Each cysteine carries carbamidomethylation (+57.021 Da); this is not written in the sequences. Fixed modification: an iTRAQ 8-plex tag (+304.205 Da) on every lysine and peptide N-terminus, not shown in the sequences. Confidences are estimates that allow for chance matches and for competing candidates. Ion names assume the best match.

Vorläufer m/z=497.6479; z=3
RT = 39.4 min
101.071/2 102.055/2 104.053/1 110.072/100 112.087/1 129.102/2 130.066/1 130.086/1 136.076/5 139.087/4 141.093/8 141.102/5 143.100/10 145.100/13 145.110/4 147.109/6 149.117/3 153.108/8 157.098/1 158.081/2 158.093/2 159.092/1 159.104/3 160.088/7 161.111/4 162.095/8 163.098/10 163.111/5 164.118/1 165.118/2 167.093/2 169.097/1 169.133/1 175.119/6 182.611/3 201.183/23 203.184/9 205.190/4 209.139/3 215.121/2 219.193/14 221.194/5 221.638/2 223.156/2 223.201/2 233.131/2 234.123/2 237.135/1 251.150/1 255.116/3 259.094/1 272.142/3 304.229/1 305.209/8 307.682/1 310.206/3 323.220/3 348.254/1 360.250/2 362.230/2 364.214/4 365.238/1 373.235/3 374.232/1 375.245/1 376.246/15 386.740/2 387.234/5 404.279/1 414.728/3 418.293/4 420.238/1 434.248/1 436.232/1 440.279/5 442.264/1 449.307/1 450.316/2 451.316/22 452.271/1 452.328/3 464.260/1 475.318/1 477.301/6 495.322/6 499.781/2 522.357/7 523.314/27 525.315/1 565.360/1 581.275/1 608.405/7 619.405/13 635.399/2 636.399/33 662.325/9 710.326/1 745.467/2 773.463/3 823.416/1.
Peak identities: 110.072 -> imm(H), 141.102 -> int(PA-CO), 169.097 -> int(PA), 209.139 -> int(HV-CO), 223.156 -> int(LH-CO), 237.135 -> int(HV), 251.150 -> int(LH), 305.209 -> cleaved tag, 310.206 -> y3++, 348.254 -> a1, 376.246 -> b1, 387.234 -> b4++, 451.316 -> y1, 495.322 -> a2, 522.357 -> y2, 523.314 -> b2, 608.405 -> a3, 619.405 -> y3, 636.399 -> b3, 745.467 -> a4, 773.463 -> b4
Leading candidate: AFLHVPAK
Posterior probability: 0.99
Mods: only the fixed ones
Theoretical neutral mass: 1489.9230 Da
Protein: Nidogen-1 (NID1, P14543)
Protein positions: 971-978
Organism: Homo sapiens
Neutral mass: 1489.922 Da
Order not fixed by the main ion series: none

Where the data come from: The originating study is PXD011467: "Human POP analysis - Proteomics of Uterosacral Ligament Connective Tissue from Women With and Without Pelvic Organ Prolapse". Taxon: Homo sapiens. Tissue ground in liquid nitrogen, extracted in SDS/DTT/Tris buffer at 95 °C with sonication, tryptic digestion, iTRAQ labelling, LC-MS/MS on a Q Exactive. Conditions of this sample: material: uterosacral ligament connective tissue. Proteins were cut into peptides with trypsin. Mass spectrometer used: Q Exactive.